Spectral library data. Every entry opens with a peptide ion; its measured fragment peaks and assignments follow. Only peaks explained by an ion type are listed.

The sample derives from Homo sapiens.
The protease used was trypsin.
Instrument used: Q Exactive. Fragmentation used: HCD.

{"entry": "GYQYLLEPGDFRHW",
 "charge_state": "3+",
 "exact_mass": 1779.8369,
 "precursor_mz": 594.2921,
 "peak_mz": [136.076, 159.092, 193.097, 199.181, 215.139, 221.093, 227.176, 243.134, 249.160, 264.135, 277.155, 292.130, 323.167, 349.151, 405.213, 457.718, 513.233, 645.326, 760.353, 817.374, 914.427, 1043.467, 1156.556],
 "I": [97, 28, 100, 20, 12, 28, 18, 16, 32, 12, 35, 14, 9, 23, 9, 66, 26, 59, 19, 23, 90, 13, 12],
 "ion": ["immonium Y", "immonium W", "a2", "internal LL-CO", "internal LE-CO", "b2", "internal LL", "internal LE", "internal YL-CO", "internal YQ-CO", "internal YL", "internal YQ", "y4 2+", "b3", "internal QYL", "y7 2+", "y8-H2O 2+", "y4", "y5", "y6", "y7", "y8", "y9"]}
Probability: 99%